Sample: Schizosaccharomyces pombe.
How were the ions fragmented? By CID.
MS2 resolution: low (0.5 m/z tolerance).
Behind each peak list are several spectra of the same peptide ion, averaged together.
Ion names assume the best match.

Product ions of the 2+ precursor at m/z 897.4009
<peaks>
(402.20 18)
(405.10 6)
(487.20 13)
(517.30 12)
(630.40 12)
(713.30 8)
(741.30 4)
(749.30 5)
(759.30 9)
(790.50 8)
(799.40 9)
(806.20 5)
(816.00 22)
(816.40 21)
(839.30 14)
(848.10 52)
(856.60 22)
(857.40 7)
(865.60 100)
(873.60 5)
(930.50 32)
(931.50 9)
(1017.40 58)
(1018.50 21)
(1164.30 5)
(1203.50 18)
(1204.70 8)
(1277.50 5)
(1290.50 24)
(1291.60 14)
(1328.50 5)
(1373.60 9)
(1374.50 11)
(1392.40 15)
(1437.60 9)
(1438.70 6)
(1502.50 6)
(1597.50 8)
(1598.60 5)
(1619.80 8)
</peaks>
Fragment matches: 402.20: y3; 517.30: y4; 630.40: y5; 741.30: y6-H2O; 749.30: a6; 759.30: y6; 790.50: y13-H2O(2+); 799.40: y13(2+); 848.10: y14(2+); 930.50: y8; 931.50: y8 isotope; 1017.40: y9; 1018.50: y9 isotope; 1164.30: b10; 1203.50: y10; 1204.70: y10 isotope; 1277.50: b11; 1290.50: y11; 1291.60: y11 isotope; 1374.50: b12-H2O; 1392.40: b12; 1437.60: y12; 1438.70: y12 isotope; 1502.50: b13-H2O; 1597.50: y13; 1598.60: y13 isotope; 1619.80: b14
Top candidate: VPC[Carbamidomethyl]M[Oxidation]SWSGNELDQVR
How sure: very high
Other possibilities: none
Modifications: carbamidomethylation on C3 and oxidation on M4
Monoisotopic mass: 1792.7873 Da
Protein match: Acetyl-CoA carboxylase (cut6, P78820)
Position in protein: 208-222
Taxon: Schizosaccharomyces pombe